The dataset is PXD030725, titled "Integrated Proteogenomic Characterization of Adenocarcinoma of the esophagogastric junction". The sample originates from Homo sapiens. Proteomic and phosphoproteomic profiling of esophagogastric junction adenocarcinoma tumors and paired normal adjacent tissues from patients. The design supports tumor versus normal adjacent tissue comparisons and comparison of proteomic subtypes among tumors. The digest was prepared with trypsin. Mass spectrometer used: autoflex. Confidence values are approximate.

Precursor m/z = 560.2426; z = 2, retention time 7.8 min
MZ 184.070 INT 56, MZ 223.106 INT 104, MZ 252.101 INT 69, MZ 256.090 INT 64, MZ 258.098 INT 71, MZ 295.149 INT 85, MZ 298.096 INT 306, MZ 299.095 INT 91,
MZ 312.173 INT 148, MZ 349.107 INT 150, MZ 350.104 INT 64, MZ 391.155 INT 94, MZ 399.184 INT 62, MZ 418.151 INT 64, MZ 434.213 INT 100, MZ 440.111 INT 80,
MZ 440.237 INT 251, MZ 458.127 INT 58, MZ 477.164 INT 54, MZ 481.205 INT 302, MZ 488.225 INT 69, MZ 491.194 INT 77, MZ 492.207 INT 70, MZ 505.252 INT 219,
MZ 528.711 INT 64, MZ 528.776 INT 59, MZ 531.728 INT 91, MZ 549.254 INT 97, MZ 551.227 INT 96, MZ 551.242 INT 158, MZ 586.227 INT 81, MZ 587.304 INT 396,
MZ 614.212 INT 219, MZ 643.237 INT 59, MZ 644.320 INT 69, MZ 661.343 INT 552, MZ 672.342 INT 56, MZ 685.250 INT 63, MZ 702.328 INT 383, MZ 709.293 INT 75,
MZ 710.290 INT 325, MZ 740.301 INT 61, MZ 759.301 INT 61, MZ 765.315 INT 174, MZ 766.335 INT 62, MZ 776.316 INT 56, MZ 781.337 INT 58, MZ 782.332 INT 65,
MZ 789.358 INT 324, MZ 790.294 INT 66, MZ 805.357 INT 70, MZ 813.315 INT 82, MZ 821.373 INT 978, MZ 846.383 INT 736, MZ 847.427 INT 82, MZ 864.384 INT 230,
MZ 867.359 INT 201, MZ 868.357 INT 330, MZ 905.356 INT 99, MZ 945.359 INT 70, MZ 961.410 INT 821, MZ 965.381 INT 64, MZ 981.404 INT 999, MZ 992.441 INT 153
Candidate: GTDGSDFQHR
Match confidence: firm
Modifications: none
Molecular formula: C45H66N16O18
Theoretical neutral mass: 1118.4741 Da
Intensity explained: 35%
Bonds covered: 9 of 9
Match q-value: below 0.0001
Protein match: Protein jagunal homolog 1 (JAGN1, Q8N5M9)
Protein positions: 11-20
Measured neutral mass: 1118.471 Da
Termini: one end was not made by the enzyme
Peak identities: 256.090 is b3-H2O, 295.149 is y2-NH3, 312.173 is y2, 418.151 is b5, 440.237 is y3, 481.205 is y8 2+, 531.728 is y9 2+, 551.242 is precursor-H2O 2+, 587.304 is y4, 702.328 is y5, 789.358 is y6, 790.294 is b8-H2O, 846.383 is y7, 945.359 is b9, 961.410 is y8